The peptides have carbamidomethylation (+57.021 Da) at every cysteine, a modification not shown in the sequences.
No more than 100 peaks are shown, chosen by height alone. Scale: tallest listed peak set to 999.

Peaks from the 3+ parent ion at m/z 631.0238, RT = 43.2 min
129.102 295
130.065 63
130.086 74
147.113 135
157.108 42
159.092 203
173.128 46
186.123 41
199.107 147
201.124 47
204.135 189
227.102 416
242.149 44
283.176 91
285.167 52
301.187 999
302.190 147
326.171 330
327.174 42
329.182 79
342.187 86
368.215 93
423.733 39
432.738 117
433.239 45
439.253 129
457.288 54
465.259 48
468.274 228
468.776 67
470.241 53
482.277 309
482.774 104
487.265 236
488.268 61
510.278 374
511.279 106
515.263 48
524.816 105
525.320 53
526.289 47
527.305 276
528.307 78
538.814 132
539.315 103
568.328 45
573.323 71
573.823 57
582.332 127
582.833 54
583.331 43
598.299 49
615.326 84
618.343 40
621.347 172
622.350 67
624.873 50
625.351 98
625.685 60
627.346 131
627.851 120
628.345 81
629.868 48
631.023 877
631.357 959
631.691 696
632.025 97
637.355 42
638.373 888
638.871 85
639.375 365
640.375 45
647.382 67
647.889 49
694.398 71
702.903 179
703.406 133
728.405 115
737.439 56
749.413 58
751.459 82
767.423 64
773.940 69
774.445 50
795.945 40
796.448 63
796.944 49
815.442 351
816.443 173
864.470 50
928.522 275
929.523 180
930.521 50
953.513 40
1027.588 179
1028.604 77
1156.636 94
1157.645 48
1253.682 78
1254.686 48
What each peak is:
147.113: y1
204.135: y2
301.187: y3
487.265: y4
615.326: y5
728.405: y6
815.442: y7
928.522: y8
1027.588: y9
1156.636: y10
1253.682: y11
627.346: y11^2
285.167: b2
342.187: b3
510.278: b5
638.373: b6
368.215: b7^2
864.470: b8
432.738: b8^2
482.277: b9^2
538.814: b10^2
582.332: b11^2
702.903: b13^2
795.945: b14^2
129.102: y1-H2O
130.086: y1-NH3
186.123: y2-H2O
283.176: y3-H2O
470.241: y4-NH3
598.299: y5-NH3
618.343: y11-H2O^2
621.347: b6-NH3
423.733: b8-H2O^2
573.323: b11-H2O^2
625.351: precursor-NH3^3
631.023: precursor^3
173.128: internal-LS-CO
199.107: internal-PE-CO
201.124: internal-LS
227.102: internal-PE
242.149: internal-IQ
326.171: internal-PEV
329.182: internal-SIQ
439.253: internal-PEVL
515.263: internal-SIQW
526.289: internal-PEVLS
639.375: internal-PEVLSI
159.092: immonium W
302.190: y3 isotope
327.174: internal-PEV isotope
433.239: b8^2 isotope
488.268: y4 isotope
511.279: b5 isotope
539.315: b10^2 isotope
573.823: b11-H2O^2 isotope
582.833: b11^2 isotope
583.331: b11^2 2nd isotope
622.350: b6-NH3 isotope
625.685: precursor-NH3^3 isotope
627.851: y11^2 isotope
631.357: precursor^3 isotope
631.691: precursor^3 2nd isotope
632.025: precursor^3 3rd isotope
640.375: internal-PEVLSI isotope
703.406: b13^2 isotope
796.448: b14^2 isotope
796.944: b14^2 2nd isotope
816.443: y7 isotope
929.523: y8 isotope
930.521: y8 2nd isotope
1157.645: y10 isotope
1254.686: y11 isotope
Peptide: RQGPAKPEVLSIQWPGK [firm, 99%]
Modifications: none
Chemical formula: C86H139N25O23
Error: +1.1 ppm
Intensity explained: 85%
Species: Homo sapiens
Precursor neutral mass: 1890.050 Da
Residues whose order the peaks leave open: R1-Q2, P4-A5

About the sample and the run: Source organism: Homo sapiens. Ion dissociation was performed by HCD.